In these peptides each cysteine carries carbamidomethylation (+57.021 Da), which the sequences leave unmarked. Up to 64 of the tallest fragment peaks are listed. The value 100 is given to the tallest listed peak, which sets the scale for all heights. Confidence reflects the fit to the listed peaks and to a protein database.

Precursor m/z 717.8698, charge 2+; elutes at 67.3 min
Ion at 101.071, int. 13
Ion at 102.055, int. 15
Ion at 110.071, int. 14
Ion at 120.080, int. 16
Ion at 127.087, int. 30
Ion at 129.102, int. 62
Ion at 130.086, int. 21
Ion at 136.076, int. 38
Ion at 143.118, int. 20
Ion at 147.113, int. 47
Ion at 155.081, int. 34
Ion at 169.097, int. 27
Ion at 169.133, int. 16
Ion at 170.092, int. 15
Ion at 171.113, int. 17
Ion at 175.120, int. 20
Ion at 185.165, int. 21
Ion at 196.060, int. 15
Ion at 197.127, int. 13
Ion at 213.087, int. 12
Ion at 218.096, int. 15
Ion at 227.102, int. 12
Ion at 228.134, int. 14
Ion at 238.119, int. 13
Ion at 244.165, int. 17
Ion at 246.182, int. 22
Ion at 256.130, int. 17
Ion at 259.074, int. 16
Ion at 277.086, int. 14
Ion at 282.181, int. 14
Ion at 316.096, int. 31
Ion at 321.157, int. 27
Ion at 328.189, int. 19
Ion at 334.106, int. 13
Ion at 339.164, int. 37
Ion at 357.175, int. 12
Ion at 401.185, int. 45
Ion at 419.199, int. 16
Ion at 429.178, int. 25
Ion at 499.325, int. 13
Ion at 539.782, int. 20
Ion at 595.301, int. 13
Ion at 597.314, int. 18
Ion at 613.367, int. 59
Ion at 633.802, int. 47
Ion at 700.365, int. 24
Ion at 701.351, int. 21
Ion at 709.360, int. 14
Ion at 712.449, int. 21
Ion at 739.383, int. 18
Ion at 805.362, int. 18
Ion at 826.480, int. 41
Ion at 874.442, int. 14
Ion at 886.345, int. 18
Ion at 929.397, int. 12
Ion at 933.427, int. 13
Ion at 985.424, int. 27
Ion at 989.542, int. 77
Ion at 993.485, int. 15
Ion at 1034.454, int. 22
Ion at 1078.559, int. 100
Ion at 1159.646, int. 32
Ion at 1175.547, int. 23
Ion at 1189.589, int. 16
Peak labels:
147.113 → y1 +K
246.182 → y2 +V
739.383 → y6
1078.559 → y9 +PEI
539.782 → y9++
155.081 → b2 +GP
256.130 → b3 +T
357.175 → b4 +T
129.102 → y1-H2O
130.086 → y1-NH3
238.119 → b3-H2O
339.164 → b4-H2O
127.087 → a2
228.134 → a3
709.360 → p-NH3++
101.071 → Imm-Q
102.055 → Imm-E
136.076 → Imm-Y
Peptide: GPTTPEIAYQMVK [confident]
Precursor mass error: +1.8 ppm
Share of listed intensity explained: 34%
Backbone bonds with an ion: 6 of 12
Neutral mass: 1433.725 Da
Stretches of unproven order: G1-P2, P5-I7, A8-M11

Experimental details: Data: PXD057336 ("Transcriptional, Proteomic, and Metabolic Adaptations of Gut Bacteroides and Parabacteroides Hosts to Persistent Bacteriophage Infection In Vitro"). Digestion: trypsin. Spectra from Orbitrap Exploris 480, fragmentation method HCD.